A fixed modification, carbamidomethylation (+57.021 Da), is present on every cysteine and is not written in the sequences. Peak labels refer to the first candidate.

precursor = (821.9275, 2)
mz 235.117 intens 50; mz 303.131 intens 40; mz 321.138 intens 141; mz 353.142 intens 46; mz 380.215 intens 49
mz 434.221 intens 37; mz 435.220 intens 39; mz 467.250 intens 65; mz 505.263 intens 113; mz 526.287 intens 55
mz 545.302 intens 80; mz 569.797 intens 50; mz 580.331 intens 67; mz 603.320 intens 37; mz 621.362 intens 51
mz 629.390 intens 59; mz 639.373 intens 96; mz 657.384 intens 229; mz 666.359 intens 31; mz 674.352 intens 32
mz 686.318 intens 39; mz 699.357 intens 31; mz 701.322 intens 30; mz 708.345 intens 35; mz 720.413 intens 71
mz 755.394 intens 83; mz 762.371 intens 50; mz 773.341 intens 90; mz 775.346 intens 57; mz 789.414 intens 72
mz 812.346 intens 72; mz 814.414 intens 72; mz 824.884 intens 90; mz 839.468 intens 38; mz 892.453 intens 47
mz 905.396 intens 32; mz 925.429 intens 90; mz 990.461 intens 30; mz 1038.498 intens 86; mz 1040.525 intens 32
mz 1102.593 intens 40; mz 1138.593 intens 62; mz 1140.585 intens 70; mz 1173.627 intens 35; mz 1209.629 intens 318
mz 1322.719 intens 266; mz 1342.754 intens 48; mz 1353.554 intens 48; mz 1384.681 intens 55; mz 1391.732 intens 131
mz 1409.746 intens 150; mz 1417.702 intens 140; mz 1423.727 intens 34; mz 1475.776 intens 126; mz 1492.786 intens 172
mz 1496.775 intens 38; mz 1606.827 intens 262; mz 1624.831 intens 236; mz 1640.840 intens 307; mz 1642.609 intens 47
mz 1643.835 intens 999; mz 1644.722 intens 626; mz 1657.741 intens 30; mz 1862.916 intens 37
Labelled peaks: 303.131 y3-H2O; 321.138 y3; 353.142 b4-H2O; 434.221 y4; 505.263 y5; 569.797 b10 2+; 755.394 b7; 892.453 b8; 1102.593 y9; 1138.593 b10; 1173.627 y10; 1209.629 b11; 1322.719 b12; 1391.732 b13-H2O; 1409.746 b13; 1492.786 b14-H2O
Top candidate: DPSAVAK(hib)HFVALSTN, probability 90%
Mods: hydroxyisobutyrylation on K7 | Molecular formula: C73H115N19O24 | Mass error: +2.6 ppm | Explained intensity: 26% | Backbone bonds with an ion: 8 of 14 | Measured neutral mass: 1641.840 Da | Stretches of unproven order: D1-V5, F9-V10, T14-N15

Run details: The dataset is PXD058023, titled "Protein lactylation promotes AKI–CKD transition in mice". Material from Mus musculus was analysed. The sample: material: kidney. Digestion enzyme: trypsin. Note that the instrument was timsTOF Pro. Peaks come from MaxQuant's processed lists, in which most multiply charged fragments are given as 1+.